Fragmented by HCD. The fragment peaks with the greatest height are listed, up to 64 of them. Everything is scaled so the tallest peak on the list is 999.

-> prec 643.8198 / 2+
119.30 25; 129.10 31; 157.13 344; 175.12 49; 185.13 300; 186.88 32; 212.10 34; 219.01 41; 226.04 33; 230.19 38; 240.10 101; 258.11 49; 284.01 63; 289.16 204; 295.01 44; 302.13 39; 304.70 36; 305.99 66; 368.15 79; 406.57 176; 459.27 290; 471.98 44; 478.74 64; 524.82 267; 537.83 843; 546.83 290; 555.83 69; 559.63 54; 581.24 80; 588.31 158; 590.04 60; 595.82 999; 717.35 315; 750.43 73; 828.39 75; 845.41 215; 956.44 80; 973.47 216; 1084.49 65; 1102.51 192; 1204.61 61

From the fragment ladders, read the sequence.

Since the precursor at m/z 643.8198 has charge 2+, its neutral mass is 1285.625 Da.

The y-ion series, read from the C-terminus, with a start of 19.018 (water plus a proton):
y1 175.12: +156.10 = R
y2 289.16: +114.04 = N
y4 459.27: +170.11 = possibly A + V, or G + L/I
y5 588.31: +129.04 = E
y6 717.35: +129.04 = E
y7 845.41: +128.06 = Q
y8 973.47: +128.06 = Q
y9 1102.51: +129.04 = E
How far from the last y ion to MH+? 184.12 = possibly A + L/I

Together the steps give {184.12}EQQEE{170.11}NR, with each open stretch written as its mass.

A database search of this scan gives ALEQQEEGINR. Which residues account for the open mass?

AL accounts for the 184.12 gap (calc. 184.121).
GI accounts for the 170.11 gap (calc. 170.106).
The peptide's calculated mass is 1285.626 Da.

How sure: firm
Fragment assignments:
mz,ion
157.13,a2+
175.12,y1+
185.13,b2+
289.16,y2+
459.27,y4+
588.31,y5+
717.35,y6+
845.41,y7+
956.44,y8-NH3+
973.47,y8+
1084.49,y9-H2O+
1102.51,y9+